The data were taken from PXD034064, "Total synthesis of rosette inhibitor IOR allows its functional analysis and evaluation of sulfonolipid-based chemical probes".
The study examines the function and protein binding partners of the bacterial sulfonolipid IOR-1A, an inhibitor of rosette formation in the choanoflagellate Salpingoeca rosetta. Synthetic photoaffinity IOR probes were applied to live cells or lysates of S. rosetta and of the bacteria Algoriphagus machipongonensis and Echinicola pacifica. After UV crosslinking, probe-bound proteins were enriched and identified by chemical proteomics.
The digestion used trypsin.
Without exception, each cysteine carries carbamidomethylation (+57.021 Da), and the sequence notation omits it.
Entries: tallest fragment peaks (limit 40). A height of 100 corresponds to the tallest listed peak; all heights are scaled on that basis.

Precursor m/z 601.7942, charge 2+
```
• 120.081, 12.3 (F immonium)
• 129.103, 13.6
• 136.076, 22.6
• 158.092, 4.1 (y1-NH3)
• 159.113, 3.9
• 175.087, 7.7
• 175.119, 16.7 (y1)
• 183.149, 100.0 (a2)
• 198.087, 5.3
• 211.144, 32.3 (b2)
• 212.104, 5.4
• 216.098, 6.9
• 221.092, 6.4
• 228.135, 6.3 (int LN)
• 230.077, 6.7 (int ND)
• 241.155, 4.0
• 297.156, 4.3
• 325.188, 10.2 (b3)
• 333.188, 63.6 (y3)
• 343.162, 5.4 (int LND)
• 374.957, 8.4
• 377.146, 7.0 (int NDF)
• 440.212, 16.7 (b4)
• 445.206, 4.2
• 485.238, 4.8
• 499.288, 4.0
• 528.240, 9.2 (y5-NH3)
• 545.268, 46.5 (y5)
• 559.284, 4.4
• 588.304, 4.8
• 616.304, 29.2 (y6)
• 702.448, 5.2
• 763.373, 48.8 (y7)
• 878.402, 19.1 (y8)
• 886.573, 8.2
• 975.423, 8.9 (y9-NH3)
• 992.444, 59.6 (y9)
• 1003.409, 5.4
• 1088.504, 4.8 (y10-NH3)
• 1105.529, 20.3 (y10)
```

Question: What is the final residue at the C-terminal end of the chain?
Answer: The residue is arginine (R).

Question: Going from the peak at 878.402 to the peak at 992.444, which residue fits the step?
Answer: The gap amounts to 114.042; the matching residue is asparagine (N) at residue mass 114.043.

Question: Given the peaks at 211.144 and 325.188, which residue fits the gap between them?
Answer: Measured gap 114.044 versus residue mass 114.043: a match to asparagine (N).

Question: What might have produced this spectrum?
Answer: PLNDFAPDTGR (confidence 0.99)

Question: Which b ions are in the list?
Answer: b2, b3 and b4.

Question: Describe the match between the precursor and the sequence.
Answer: The expected m/z is 601.7937, making the error +0.9 ppm.

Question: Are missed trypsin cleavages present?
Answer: No site was missed.

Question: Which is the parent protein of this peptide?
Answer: Pyruvate carboxylase (PTSG_12562, F2UEH3, Salpingoeca rosetta), residues 336 to 346.